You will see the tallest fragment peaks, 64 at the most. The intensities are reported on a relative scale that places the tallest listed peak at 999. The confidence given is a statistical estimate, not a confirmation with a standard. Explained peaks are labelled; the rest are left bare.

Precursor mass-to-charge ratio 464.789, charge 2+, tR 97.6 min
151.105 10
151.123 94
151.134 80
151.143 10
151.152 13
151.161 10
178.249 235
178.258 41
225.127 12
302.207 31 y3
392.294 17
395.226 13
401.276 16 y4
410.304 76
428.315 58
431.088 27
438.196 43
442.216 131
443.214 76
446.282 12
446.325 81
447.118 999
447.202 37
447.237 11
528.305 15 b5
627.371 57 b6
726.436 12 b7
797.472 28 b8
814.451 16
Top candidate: SVLDLVVAL
Certainty: medium, 70%
Alternatives: AIETLVGLL - very low, 20%
Measured neutral mass: 927.563 Da

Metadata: Taxon: Homo sapiens. Sample conditions: strain: JY cell line. No enzymatic digestion preceded the measurement of these peptides. Fragmentation = CID.